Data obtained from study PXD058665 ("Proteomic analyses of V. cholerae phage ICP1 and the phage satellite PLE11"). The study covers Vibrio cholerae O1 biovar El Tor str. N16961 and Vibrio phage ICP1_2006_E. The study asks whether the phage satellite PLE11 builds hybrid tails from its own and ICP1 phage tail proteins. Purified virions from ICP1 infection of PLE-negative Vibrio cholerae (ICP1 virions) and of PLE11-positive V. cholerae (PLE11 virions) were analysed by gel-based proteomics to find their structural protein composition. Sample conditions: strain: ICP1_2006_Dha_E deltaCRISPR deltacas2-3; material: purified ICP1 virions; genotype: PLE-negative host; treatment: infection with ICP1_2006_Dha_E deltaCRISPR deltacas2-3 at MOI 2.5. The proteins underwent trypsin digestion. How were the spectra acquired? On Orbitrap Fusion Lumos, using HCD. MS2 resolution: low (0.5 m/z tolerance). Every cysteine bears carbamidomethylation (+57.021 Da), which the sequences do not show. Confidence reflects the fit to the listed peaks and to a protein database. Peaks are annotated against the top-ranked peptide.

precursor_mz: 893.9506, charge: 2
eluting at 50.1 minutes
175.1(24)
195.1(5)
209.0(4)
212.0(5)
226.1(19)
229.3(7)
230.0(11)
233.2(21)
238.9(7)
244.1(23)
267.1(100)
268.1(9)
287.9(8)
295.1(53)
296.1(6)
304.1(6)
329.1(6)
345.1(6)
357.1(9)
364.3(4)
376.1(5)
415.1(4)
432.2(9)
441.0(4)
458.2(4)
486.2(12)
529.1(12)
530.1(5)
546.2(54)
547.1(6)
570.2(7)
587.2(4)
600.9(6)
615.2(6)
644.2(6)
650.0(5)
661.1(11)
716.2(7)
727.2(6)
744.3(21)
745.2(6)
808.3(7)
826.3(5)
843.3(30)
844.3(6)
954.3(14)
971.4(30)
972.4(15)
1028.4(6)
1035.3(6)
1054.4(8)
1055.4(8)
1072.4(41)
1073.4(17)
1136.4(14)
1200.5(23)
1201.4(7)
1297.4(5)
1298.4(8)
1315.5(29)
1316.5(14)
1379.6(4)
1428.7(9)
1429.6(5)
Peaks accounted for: 175.1: y1 +R | 304.1: y2 +E | 432.2: y3 +K | 546.2: y4 +N | 661.1: y5 +D | 808.3: y6 +M[Oxidation] | 1035.3: y8 +QV | 1136.4: y9 +T | 1379.6: y11 +DK | 295.1: b2 +FF | 415.1: y3-17 | 529.1: y4-17 | 644.2: y5-17 | 267.1: a2 | 530.1: y4-17 M+1 | 547.1: y4 M+1
Candidate sequences:
#1 FFIDKTQVM[Oxidation]DNKER (prob. 99%)
Mods: oxidation on M9; Chemical formula: C78H123N21O25S; Share of listed intensity explained: 38%; Protein: Uncharacterized protein ORF85 (ORF85, F1D1A7); Protein positions: 303-316; Observed mass: 1785.887 Da; Order not fixed by the main ion series: D4-K5, Q7-V8